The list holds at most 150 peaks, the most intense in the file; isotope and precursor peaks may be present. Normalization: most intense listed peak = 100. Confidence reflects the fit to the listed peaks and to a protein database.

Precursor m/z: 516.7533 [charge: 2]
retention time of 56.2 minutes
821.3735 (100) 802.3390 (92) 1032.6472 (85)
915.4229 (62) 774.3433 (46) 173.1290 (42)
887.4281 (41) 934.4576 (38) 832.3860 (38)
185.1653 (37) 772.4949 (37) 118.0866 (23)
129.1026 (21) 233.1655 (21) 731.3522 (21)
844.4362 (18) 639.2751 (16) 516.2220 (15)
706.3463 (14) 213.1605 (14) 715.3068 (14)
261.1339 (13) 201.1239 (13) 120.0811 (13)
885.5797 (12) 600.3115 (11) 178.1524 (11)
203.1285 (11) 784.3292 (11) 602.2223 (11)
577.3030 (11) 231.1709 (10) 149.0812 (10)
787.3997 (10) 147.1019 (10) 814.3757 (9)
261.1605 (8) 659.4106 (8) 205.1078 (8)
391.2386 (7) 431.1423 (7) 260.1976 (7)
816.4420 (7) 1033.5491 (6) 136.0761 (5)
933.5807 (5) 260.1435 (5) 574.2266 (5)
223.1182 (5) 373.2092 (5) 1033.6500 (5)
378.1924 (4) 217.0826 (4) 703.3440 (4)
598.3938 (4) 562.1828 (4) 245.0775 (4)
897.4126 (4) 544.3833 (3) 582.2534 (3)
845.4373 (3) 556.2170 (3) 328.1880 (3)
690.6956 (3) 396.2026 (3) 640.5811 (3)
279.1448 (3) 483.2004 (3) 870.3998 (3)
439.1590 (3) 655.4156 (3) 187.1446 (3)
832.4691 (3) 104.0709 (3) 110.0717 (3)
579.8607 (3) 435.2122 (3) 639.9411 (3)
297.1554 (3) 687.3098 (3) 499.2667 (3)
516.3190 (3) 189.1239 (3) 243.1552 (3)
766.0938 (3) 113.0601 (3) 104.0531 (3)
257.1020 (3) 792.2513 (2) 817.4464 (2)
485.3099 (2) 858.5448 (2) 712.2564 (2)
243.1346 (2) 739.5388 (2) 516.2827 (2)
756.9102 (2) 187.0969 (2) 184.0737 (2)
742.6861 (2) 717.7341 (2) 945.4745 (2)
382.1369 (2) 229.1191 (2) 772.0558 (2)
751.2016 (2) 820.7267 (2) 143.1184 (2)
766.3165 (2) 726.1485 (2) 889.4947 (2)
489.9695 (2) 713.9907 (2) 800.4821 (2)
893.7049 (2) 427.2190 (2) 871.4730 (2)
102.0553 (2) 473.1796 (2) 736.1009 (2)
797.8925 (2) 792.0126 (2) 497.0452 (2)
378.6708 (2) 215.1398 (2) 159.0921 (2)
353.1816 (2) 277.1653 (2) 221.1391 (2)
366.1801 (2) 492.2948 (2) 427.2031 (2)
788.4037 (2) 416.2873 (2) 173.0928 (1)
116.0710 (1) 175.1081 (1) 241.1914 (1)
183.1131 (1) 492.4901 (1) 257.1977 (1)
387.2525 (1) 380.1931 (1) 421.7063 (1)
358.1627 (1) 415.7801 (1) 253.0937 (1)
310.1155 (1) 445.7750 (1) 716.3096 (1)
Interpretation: SLEDHGYLV (very strong)
Modified residues: none
Formula: C46H69N11O16
Monoisotopic mass: 1031.4924 Da
Mass error: -0.3 ppm
Matched intensity: 35%
Bonds covered: 7 of 8
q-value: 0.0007
Organism: Homo sapiens
Order not shown by the fragments: D4-H5
Identified fragments: y1 = 118.0866 | y2 = 231.1709 | y6 = 703.3440 | y7 = 832.3860 | y8 = 945.4745 | b2 = 201.1239 | b5 = 582.2534 | b6 = 639.2751 | b7 = 802.3390 | b8 = 915.4229 | y2-H2O = 213.1605 | y7-H2O = 814.3757 | b2-H2O = 183.1131 | b7-H2O = 784.3292 | b8-H2O = 897.4126 | a2 = 173.1290 | a7 = 774.3433 | a8 = 887.4281 | internal-DHG = 310.1155 | internal-LED = 358.1627 | internal-EDH = 382.1369 | internal-EDHG = 439.1590 | internal-DHGY = 473.1796 | immonium E = 102.0553 | immonium H = 110.0717 | immonium Y = 136.0761
Another precursor seems to contribute: FLLDKKIGV/2 at m/z 516.83, with y2 = 175.1081 | b2 = 261.1605 | y4 = 416.2873 | y5 = 544.3833 | y6 = 659.4106 | y7 = 772.4949 | b7 = 858.5448 | y8 = 885.5797

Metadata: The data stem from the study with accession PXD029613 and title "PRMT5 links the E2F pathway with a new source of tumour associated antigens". Sample origin: Homo sapiens. Conditions of this sample: strain: HCT116; material: colon cancer cells. The experiment did not involve protease digestion of the sample. The spectra were recorded on Orbitrap Fusion Lumos.